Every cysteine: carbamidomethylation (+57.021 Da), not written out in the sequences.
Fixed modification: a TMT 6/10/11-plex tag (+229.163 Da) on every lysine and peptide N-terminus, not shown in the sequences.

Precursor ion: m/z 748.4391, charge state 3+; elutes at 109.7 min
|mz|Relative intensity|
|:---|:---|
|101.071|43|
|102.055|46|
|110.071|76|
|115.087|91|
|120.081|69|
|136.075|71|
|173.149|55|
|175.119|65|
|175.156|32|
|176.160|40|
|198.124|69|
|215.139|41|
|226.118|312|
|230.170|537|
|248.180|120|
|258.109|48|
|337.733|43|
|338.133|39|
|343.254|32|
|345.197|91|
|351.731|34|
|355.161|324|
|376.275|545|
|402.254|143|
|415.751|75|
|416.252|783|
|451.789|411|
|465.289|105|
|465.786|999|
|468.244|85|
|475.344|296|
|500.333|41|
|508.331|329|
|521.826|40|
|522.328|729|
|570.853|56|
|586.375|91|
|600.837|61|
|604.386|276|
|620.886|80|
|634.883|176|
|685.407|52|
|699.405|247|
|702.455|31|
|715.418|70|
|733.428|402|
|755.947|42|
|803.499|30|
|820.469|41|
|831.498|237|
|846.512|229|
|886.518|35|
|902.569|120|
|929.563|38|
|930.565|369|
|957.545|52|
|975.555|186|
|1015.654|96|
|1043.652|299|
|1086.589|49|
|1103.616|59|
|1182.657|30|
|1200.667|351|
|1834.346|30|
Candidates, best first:
#1 DKEVIPQEIEEVK: 99%
Calculated monoisotopic mass: 2242.3029 Da
Precursor mass error: -3.3 ppm
Cleavages seen: 12 of 12
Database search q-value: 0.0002
Taxon: Mus musculus
Residues whose order the peaks leave open: none
Explained peaks: 376.275: y1 +K; 475.344: y2 +V; 604.386: y3 +E; 733.428: y4 +E; 846.512: y5 +I; 975.555: y6 +E; 1103.616: y7 +Q; 1200.667: y8 +P; 600.837: y8++; 345.197: b1 +D; 702.455: b2 +K; 351.731: b2++; 831.498: b3 +E; 416.252: b3++; 930.565: b4 +V; 465.786: b4++; 1043.652: b5 +I; 522.328: b5++; 570.853: b6++ +P; 634.883: b7++ +Q; 699.405: b8++ +E; 755.947: b9++ +I; 820.469: b10++ +E; 586.375: y3-H2O; 715.418: y4-H2O; 957.545: y6-H2O; 1086.589: y7-NH3; 1182.657: y8-H2O; 803.499: a3; 902.569: a4; 1015.654: a5; 198.124: internal PQ-CO; 226.118: internal PQ; 258.109: internal QE; 355.161: internal PQE; 468.244: internal IPQE; 101.071: Q immonium; 102.055: E immonium; 230.170: tag ion

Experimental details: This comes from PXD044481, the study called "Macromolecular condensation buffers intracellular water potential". Source organism: Mus musculus. Recorded for this sample: material: primary lung fibroblasts; tmt channels: control, hypoosmotic, hyperosmotic, low temperature, high temperature (duplicates) mixed in one run. Digestion of the proteins employed trypsin. Setup: Q Exactive, HCD.